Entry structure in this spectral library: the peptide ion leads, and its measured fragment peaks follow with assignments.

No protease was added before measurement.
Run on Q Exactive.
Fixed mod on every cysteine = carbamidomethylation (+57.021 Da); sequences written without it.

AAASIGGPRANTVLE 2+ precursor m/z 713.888
143.0818 23 b(2)
148.0606 19 y(1)
156.0770 11
167.0820 5
169.0976 12
173.1288 7
185.0925 6
199.1082 13
211.1437 7
212.1032 16 internal-GGP
214.1189 14 b(3)
227.1030 5
254.1500 6
261.1447 58 y(2)
283.1403 40 b(4)-H2O
301.1506 14 b(4)
325.1875 19 internal-IGGP
340.1616 13
341.2181 11
368.2290 11
386.2406 6 a(5)
396.2239 16 b(5)-H2O
414.2350 5 b(5)
469.2649 6
507.2643 5
516.2715 5
525.2781 17 b(12)-H2O^2
534.2842 7 b(12)^2
569.8232 5
636.3237 11
654.3313 22
656.3356 7
680.8938 6
692.8672 6
696.3649 5
723.4225 4
725.4059 5
753.4023 14
794.9508 16
806.4146 4
854.4492 7
858.9802 6
866.4842 19
874.3657 6
899.4907 17 y(8)
908.5117 6
925.4846 5
939.5059 5
956.5196 25 y(9)
965.5343 5
966.0330 15
971.5159 5
996.5250 5
1013.5384 100 y(10)
1023.5318 6
1039.5642 13 a(12)
1049.5508 14 b(12)-H2O
1067.5612 41 b(12)
1126.6316 25 y(11)
1138.6366 66 a(13)
1166.6305 80 b(13)
1213.6573 18 y(12)
1251.7074 6
1284.7023 6 y(13)
Confidence: almost certain

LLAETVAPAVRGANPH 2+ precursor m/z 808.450
156.0767 7 y(1)
173.0924 2 internal-AE-CO
175.1191 4
185.1281 2 internal-LA
199.1807 16 a(2)
200.1391 2
201.0868 5 internal-AE
204.0864 4
213.0868 3
217.1181 3
227.1752 21 b(2)
235.1185 8 y(2)-H2O
253.1288 13 y(2)
271.1762 4
281.2216 2
284.1239 9 internal-AET-H2O
296.1966 2
298.2122 10 b(3)
302.1346 9 internal-AET
312.1541 3
397.2073 8
415.2173 3 internal-LAET
427.2539 4 b(4)
458.3091 14
460.2519 3
480.3177 3
495.2668 4 y(10)^2
510.2934 3 b(5)-H2O
514.8562 3
528.2994 4 b(5)
571.7958 3
579.7550 8
609.3649 7 b(6)-H2O
617.9778 3
627.8315 7
651.3314 4 y(6)
781.4291 8
799.8892 15
852.4688 7
901.4666 4 y(9)-NH3
918.4907 100 y(9)
989.5267 63 y(10)
1088.5988 27 y(11)
1158.5033 11
1189.6416 23 y(12)
1252.6578 3
1318.6837 13 y(13)
1328.6085 3
1363.7681 11 b(14)
1389.7281 16 y(14)
Confidence: almost certain

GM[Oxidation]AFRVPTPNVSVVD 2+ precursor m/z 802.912
159.1130 16
184.1084 9
187.1080 14
187.1444 10
188.0380 9
199.1081 8
205.0642 12 b(2)
205.1187 18
212.1029 100 b(3)-CH4SO
233.1132 24 y(2)
254.1498 7
276.1010 9 b(3)
283.1768 15
311.1716 53 internal-PNV
363.1669 8
380.1927 40
398.2039 22 internal-PNVS
410.2040 12 internal-PTPN
509.2713 18 internal-PTPNV
515.2802 23
538.2745 8
544.2715 22 b(10)^2
579.2687 14 b(5)
579.8079 10
593.8059 32 b(11)^2
619.8082 12
628.3174 30 b(12)-H2O^2
637.3237 11 b(12)^2
650.3456 12 a(6)
677.8491 9 b(13)-H2O^2
678.3388 33 b(6)
729.4012 11
793.4012 13
812.4442 22 b(8)-CH4SO
828.4688 9
848.4429 7 a(8)
858.4268 17 b(8)-H2O
864.4786 19
876.4398 81 b(8)
883.4763 16
892.4694 32
911.5135 8
968.5541 11
982.5447 12
998.5751 11
1023.5342 9 b(10)-CH4SO
1026.5746 21
1051.5704 11
1062.5717 10
1072.5610 12
1087.5372 27 b(10)
1090.5726 62
1094.6093 14
1115.6206 13
1158.6050 9
1186.5928 15
1237.6643 14
1255.6233 21 b(12)-H2O
1273.6482 12
1280.7070 7
1301.6704 22
1308.7244 8
1326.7167 13
1372.7104 10 b(13)
Confidence: almost certain